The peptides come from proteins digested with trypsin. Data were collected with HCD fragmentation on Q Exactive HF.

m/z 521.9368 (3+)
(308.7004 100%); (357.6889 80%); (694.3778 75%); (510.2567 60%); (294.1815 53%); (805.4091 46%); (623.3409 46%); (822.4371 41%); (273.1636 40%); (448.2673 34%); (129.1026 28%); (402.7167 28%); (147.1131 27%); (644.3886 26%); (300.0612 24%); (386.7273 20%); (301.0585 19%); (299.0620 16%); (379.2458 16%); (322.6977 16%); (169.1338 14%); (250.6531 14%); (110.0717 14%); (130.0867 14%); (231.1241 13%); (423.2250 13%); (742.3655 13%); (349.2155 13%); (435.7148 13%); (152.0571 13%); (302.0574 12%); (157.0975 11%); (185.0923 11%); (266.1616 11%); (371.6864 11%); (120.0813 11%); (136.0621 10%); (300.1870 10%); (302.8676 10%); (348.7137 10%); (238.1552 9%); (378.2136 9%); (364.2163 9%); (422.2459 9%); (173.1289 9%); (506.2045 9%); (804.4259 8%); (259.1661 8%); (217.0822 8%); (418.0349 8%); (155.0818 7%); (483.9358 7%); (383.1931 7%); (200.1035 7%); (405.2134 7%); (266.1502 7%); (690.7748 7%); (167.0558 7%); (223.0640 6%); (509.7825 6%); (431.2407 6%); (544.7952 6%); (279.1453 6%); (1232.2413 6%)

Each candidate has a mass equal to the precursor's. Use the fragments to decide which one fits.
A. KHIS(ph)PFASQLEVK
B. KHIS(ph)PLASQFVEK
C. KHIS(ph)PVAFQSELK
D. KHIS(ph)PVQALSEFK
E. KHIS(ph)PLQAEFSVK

D, i.e. KHIS(ph)PVQALSEFK. Number of matched b and y ions: 4 for A, 4 for B, 7 for C, 13 for D and 4 for E.

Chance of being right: 0.99
Assigned peaks:
ion	m/z
y1	147.1131
y2	294.1815
y3	423.2250
y4	510.2567
y5	623.3409
y6	694.3778
y7	822.4371
y9 2+	509.7825
b2	266.1616
b3	379.2458
b6	742.3655
b6 2+	371.6864
b7 2+	435.7148
y1-H2O	129.1026
y1-NH3	130.0867
y3-H2O	405.2134
y7-H2O	804.4259
y7-NH3	805.4091
y7-H2O 2+	402.7167
b4-H3PO4	448.2673
b5-H3PO4 2+	273.1636
b6-H3PO4	644.3886
b6-H3PO4 2+	322.6977
b7-H3PO4 2+	386.7273
b8-H3PO4 2+	422.2459
int(QA)	200.1035
int(SE)	217.0822
immonium H	110.0717
immonium F	120.0813